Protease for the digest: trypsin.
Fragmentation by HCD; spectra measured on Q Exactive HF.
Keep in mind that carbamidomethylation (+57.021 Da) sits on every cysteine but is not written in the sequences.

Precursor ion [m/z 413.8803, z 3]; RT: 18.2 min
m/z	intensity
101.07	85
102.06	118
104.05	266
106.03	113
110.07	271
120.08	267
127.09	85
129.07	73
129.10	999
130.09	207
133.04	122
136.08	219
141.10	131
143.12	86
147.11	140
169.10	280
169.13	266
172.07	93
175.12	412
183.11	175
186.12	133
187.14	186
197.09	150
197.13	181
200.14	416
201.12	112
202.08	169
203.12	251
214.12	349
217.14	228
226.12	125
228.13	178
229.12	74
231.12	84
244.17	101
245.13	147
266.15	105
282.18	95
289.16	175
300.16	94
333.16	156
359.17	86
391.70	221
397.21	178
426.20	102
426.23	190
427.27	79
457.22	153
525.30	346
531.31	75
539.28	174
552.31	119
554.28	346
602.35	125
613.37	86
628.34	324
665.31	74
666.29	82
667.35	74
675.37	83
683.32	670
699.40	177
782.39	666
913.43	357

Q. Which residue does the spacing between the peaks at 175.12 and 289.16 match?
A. They sit 114.04 apart, and that matches asparagine (N) (residue mass 114.04).

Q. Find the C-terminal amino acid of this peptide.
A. Arginine, symbol R.

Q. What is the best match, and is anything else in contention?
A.
1) VNLMVEQHNR (confidence 99%)

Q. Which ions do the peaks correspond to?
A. 101.07 = imm. Q, 102.06 = imm. E, 104.05 = imm. M, 110.07 = imm. H, 175.12 = y(1), 186.12 = a(2), 197.09 = b(2)-NH3, 214.12 = b(2), 289.16 = y(2), 333.16 = y(5)-H2O 2+, 359.17 = NLM internal, 391.70 = y(6) 2+, 457.22 = y(7) 2+, 554.28 = y(4), 665.31 = y(5)-H2O, 666.29 = y(5)-NH3, 683.32 = y(5), 782.39 = y(6), 913.43 = y(7)

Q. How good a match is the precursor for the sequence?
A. The deviation from the calculated m/z of 413.8803 is +0.1 ppm.